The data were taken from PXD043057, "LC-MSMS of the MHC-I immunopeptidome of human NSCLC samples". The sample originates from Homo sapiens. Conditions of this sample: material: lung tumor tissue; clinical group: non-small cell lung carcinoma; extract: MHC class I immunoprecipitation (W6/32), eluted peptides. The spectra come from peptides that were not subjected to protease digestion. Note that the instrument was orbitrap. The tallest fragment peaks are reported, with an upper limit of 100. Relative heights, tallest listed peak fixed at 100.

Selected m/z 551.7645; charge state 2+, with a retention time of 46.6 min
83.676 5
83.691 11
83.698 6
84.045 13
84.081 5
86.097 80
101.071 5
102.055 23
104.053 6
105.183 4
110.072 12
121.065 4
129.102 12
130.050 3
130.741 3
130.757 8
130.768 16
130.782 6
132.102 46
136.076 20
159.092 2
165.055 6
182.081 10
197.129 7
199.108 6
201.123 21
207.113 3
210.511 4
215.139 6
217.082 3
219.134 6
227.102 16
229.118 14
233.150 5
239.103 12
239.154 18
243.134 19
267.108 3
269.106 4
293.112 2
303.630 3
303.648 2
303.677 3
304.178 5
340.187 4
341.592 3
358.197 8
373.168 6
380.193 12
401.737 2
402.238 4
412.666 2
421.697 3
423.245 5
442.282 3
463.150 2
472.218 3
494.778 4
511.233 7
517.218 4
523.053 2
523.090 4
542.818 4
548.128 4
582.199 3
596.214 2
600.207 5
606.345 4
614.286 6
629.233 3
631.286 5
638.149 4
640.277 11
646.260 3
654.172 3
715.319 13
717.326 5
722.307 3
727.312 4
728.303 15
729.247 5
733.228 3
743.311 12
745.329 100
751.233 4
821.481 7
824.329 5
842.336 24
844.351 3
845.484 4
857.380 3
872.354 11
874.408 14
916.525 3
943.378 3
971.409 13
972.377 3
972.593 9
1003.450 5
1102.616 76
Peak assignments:
* 132.102 = y1 +L
* 358.197 = y3 +PE
* 874.408 = y7
* 1003.450 = y8 +E
* 229.118 = b2 +VE
* 631.286 = b5 +MRD
* 745.329 = b6 +N
* 373.168 = b6²⁺
* 421.697 = b7²⁺ +P
* 243.134 = y2-H2O
* 340.187 = y3-H2O
* 857.380 = y7-NH3
* 727.312 = b6-H2O
* 728.303 = b6-NH3
* 201.123 = a2
* 517.218 = int. MRDN
* 84.045 = immonium E-H2O
* 86.097 = immonium L/I
* 102.055 = immonium E
* 104.053 = immonium M
Peptide candidates:
* VEMRDNPEL | 99%
Mods: none | Molecular formula: C45H75N13O17S | Theoretical neutral mass: 1101.5125 Da | Share of listed intensity explained: 41% | Order taken from the database: M3-D5